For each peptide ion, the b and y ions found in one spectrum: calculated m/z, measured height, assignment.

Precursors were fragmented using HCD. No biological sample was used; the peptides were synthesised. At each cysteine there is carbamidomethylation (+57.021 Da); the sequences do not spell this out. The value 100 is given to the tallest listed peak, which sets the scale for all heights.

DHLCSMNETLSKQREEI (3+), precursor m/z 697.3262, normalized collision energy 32
132.10 3 y1
253.09 100 b2
366.18 27 b3
401.72 3 y6(2+)
429.67 2 b7(2+)
445.24 8 y7(2+)
494.19 4 b8(2+)
501.78 3 y8(2+)
526.21 7 b4
544.71 2 b9(2+)
546.29 7 y4
552.31 6 y9(2+)
613.24 7 b5
616.83 2 y10(2+)
673.85 3 y11(2+)
674.35 19 y5
739.37 2 y12(2+)
744.28 5 b6
782.89 7 y13(2+)
802.44 11 y6
858.32 6 b7
862.90 20 y14(2+)
889.47 34 y7
919.44 14 y15(2+)
987.37 6 b8
1002.56 11 y8
1088.41 3 b9
1103.61 8 y9
1232.65 2 y10
1346.69 2 y11

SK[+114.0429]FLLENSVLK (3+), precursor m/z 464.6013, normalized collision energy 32
147.11 27 y1
260.20 50 y2
295.67 1 b4(2+)
330.18 30 b2
345.20 4 y6(2+)
359.27 15 y3
401.74 3 y7(2+)
446.30 28 y4
458.28 3 y8(2+)
477.25 74 b3
560.34 68 y5
590.33 82 b4
689.38 100 y6
703.41 21 b5
802.47 53 y7
832.46 4 b6
915.55 7 y8
1033.53 1 b8
1062.62 2 y9

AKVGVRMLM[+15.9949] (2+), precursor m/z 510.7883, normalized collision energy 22
166.05 24 y1
200.14 55 b2
279.14 2 y2
299.21 20 b3
356.23 2 b4
411.22 3 y7(2+)
428.27 4 b8(2+)
455.30 4 b5
475.27 14 y8(2+)
566.28 7 y4
611.40 1 b6
665.35 4 y5
722.37 61 y6
742.44 2 b7
821.44 100 y7
855.52 6 b8

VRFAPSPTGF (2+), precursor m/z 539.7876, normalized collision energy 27
166.09 49 y1
223.11 41 y2
256.18 3 b2
324.16 3 y3
329.69 2 b6(2+)
378.21 5 b7(2+)
421.21 42 y4
428.74 9 b8(2+)
457.25 7 b9(2+)
474.28 26 b4
508.24 2 y5
571.34 3 b5
605.29 13 y6
658.37 100 b6
856.47 55 b8
913.49 43 b9

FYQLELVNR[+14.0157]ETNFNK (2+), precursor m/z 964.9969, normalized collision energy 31
147.11 16 y1
261.16 66 y2
311.14 46 b2
408.22 29 y3
439.20 100 b3
522.27 23 y4
552.28 25 b4
623.31 25 y5
681.32 46 b5
689.36 17 y11(2+)
745.90 27 y12(2+)
752.36 8 y6
794.41 20 b6
809.93 57 y13(2+)
891.46 38 y14(2+)
922.47 16 y7
1036.52 63 y8
1135.59 61 y9
1177.64 14 b9
1248.67 75 y10
1306.68 26 b10
1377.71 72 y11
1407.73 19 b11
1490.80 56 y12
1521.77 29 b12
1618.85 17 y13
1668.84 25 b13

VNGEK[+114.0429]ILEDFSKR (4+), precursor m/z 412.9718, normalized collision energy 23
175.12 2 y1
214.12 14 b2
269.16 9 y4(2+)
271.14 2 b3
298.83 4 y7(3+)
321.66 4 b5(2+)
326.67 8 y5(2+)
336.52 2 y8(3+)
378.21 2 b6(2+)
390.25 5 y3
391.20 25 y6(2+)
400.18 4 b4
417.23 9 y9(3+)
447.74 100 y7(2+)
460.25 15 y10(3+)
479.26 67 y11(3+)
492.26 1 b12(3+)
504.28 42 y8(2+)
517.27 64 y12(3+)
537.31 5 y4
625.35 6 y9(2+)
642.32 7 b5
652.34 13 y5
689.87 4 y10(2+)
718.38 8 y11(2+)
755.40 3 b6
781.38 10 y6
894.47 2 y7

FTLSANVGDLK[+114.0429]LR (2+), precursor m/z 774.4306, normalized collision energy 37
175.12 15 y1
249.12 24 b2
288.20 8 y2
449.24 3 b4
530.34 9 y3
634.32 2 b6
643.42 57 y4
733.39 1 b7
758.45 13 y5
815.47 100 y6
914.54 36 y7
1028.58 51 y8
1099.62 38 y9
1186.65 56 y10
1299.74 18 y11
1400.79 2 y12